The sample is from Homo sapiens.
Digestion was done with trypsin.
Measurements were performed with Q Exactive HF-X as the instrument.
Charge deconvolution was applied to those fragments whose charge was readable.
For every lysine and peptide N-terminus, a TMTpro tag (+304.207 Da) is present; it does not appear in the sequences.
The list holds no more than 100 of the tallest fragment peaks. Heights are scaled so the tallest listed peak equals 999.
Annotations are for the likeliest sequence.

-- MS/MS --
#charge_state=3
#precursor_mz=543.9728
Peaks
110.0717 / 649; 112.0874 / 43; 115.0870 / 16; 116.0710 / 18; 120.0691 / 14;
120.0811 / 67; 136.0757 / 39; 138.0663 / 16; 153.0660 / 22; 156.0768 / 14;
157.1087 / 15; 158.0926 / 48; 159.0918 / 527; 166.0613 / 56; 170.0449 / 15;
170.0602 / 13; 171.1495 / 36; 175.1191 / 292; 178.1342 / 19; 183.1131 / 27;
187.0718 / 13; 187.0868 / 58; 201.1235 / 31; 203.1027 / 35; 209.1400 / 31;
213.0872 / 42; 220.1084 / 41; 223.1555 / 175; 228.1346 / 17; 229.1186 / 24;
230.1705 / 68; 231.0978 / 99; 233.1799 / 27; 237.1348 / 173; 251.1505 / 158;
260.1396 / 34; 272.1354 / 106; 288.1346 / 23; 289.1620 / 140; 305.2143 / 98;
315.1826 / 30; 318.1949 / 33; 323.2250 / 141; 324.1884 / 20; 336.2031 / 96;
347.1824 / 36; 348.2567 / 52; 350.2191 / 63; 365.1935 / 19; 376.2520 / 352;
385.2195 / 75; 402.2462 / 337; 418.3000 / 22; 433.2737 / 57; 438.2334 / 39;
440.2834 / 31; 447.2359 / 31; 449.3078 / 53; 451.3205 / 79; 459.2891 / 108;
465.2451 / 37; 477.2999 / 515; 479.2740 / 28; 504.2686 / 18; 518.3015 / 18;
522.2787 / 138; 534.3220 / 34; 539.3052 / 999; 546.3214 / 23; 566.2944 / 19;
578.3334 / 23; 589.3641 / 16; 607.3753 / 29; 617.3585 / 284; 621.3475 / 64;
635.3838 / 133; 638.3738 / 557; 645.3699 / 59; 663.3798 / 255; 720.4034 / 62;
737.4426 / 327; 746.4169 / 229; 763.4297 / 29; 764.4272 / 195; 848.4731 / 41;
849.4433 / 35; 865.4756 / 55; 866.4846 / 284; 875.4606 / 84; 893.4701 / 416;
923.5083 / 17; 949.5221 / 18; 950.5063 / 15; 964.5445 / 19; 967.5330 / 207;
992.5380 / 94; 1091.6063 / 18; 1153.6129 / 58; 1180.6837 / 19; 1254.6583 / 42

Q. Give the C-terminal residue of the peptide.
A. Arginine [R].

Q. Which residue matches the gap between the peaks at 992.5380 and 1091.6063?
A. The observed gap, 99.0683, agrees with the residue mass of valine (V), 99.0684.

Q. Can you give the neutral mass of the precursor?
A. Result 1628.897 Da; calc: (m/z − 1.00728) × 3.

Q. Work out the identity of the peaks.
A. y(4) (539.3052), Imm-H (110.0717), y(5) (638.3738), Imm-W (159.0918), b(2) (477.2999), b(5) (893.4701), b(1) (376.2520), y(3) (402.2462), y(6) (737.4426), y(1) (175.1191), y(7) (866.4846), b(3) (663.3798), b(4)-H2O (746.4169), y(8) (967.5330), b(4) (764.4272), internal HI-CO (223.1555), internal VH (237.1348), internal HI (251.1505), y(2) (289.1620), y(4)-NH3 (522.2787), a(3) (635.3838), b(2)-H2O (459.2891), y(2)-NH3 (272.1354), internal TE (231.0978), intact tag (305.2143), internal VVH (336.2031), b(6) (992.5380), b(5)-H2O (875.4606), y(3)-NH3 (385.2195), y(5)-NH3 (621.3475), internal VHI (350.2191), b(3)-H2O (645.3699), y(9) (1153.6129), a(5) (865.4756), a(2) (449.3078), a(1) (348.2567), y(1)-NH3 (158.0926), Imm-R-NH3 (112.0874), y(10) (1254.6583), internal TE-H2O (213.0872), y(7)-H2O (848.4731), internal EVVH (465.2451), internal TE-CO (203.1027), internal TW-CO (260.1396), internal EV-CO (201.1235), internal VH-CO (209.1400), internal EV (229.1186), internal TW (288.1346), a(6) (964.5445), internal HIN (365.1935), y(8)-H2O (949.5221), b(7) (1091.6063), internal IN (228.1346), y(8)-NH3 (950.5063), y(1)-H2O (157.1087)

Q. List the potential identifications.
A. ATWTEVVHINR, probability 99%

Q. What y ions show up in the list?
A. y1, y2, y3, y4, y5, y6, y7, y8, y9 and y10.